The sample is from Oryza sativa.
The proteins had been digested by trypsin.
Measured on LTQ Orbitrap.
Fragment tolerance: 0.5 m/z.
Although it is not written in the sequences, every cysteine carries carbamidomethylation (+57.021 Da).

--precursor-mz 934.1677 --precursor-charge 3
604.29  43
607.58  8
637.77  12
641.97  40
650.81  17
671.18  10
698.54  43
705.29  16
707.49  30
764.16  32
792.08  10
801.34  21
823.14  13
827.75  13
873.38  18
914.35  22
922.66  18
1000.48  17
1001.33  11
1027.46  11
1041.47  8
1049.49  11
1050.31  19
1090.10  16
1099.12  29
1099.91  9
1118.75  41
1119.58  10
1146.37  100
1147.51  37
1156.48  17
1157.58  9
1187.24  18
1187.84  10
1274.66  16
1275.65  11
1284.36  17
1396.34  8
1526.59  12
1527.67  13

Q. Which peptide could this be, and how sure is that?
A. ALNEHHVLLEGSLLKPNMVTPGSESK [0.99]

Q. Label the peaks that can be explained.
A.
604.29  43 y6+
607.58  8 b11++
637.77  12 y12++
641.97  40 n/a
650.81  17 b12++
671.18  10 n/a
698.54  43 b13-H2O++
705.29  16 y7+
707.49  30 b13++
764.16  32 b14++
792.08  10 y22+++
801.34  21 b7+
823.14  13 y16++
827.75  13 b15++
873.38  18 n/a
914.35  22 b8+
922.66  18 n/a
1000.48  17 y19++
1001.33  11 n/a
1027.46  11 b9+
1041.47  8 n/a
1049.49  11 y10+
1050.31  19 y20++
1090.10  16 b20-H2O++
1099.12  29 b20++
1099.91  9 n/a
1118.75  41 y21++
1119.58  10 n/a
1146.37  100 y11+
1147.51  37 y11+ 13C
1156.48  17 b10+
1157.58  9 b10+ 13C
1187.24  18 y22++
1187.84  10 n/a
1274.66  16 y12+
1275.65  11 y12+ 13C
1284.36  17 b24++
1396.34  8 n/a
1526.59  12 b14+
1527.67  13 b14+ 13C

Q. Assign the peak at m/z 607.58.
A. The ion at m/z 607.58 is b11++, corresponding to the first 11 residues (ALNEHHVLLEG), charge 2+.

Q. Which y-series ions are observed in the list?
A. y6, y7, y10, y11, y12, y16, y19, y20, y21 and y22.